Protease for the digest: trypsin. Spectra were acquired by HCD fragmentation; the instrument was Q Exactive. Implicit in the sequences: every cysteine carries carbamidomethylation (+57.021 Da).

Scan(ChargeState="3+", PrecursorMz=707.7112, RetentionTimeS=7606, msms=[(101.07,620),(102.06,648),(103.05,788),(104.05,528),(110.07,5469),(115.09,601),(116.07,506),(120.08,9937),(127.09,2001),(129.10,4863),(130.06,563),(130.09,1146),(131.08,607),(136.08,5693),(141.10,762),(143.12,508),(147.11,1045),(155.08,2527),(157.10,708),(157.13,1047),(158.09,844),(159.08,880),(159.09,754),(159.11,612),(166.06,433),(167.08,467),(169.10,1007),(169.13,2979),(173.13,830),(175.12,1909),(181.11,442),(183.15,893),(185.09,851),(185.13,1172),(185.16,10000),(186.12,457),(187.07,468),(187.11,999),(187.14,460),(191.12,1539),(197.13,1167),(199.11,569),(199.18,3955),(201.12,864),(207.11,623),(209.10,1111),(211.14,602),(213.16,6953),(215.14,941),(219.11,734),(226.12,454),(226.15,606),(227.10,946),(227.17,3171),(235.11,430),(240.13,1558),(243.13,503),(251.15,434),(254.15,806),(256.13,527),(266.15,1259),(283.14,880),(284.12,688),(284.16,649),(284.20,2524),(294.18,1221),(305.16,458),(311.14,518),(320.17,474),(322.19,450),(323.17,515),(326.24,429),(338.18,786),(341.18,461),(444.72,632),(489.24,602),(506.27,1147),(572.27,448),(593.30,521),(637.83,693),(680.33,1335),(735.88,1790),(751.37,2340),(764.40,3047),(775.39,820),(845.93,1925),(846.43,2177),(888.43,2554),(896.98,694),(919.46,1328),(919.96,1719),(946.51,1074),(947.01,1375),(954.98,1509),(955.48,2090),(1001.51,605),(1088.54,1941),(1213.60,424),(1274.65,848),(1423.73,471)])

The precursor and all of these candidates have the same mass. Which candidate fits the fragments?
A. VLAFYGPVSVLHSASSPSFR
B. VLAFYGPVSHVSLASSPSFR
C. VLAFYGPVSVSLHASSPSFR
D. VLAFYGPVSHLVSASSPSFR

Selected: C, VLAFYGPVSVSLHASSPSFR. b and y ions matched in the spectrum: 16 for A, 15 for B, 19 for C and 15 for D.

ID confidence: 99%
Peak labels: y1 +R 175.12, y2 +F 322.19, y4 +PS 506.27, y5 +S 593.30, y6 +S 680.33, y7 +A 751.37, y8 +H 888.43, y8++ 444.72, y9 +L 1001.51, y10 +S 1088.54, y12 +SV 1274.65, y12++ 637.83, y14++ +PV 735.88, y15++ +G 764.40, y16++ +Y 845.93, y17++ +F 919.46, y18++ +A 954.98, b2 +VL 213.16, b3 +A 284.20, y1-NH3 158.09, y2-NH3 305.16, y4-NH3 489.24, a2 185.16, internal GP-CO 127.09, internal AS-CO 131.08, internal GP 155.08, internal SP-CO 157.10, internal LA-CO 157.13, internal AS 159.08, internal VS-CO 159.11, internal SP-H2O 167.08, internal VS-H2O 169.10, internal PV-CO 169.13, internal SL-CO 173.13, internal HA-CO 181.11, internal SP 185.09, internal LA 185.13, internal VS 187.11, internal AF-CO 191.12, internal PV 197.13, internal SL 201.12, internal SF-CO 207.11, internal HA 209.10, internal AF 219.11, internal SF 235.11, internal LH 251.15, internal GPV 254.15, internal PVS-H2O 266.15, internal FY-CO 283.14, internal PVS 284.16, internal FY 311.14, internal SLH-H2O 320.17, internal SLH 338.18, internal GPVS 341.18, imm(H) 110.07, imm(F) 120.08, imm(Y) 136.08, y16++ 13C 846.43, y17++ 13C 919.96, y18++ 13C 955.48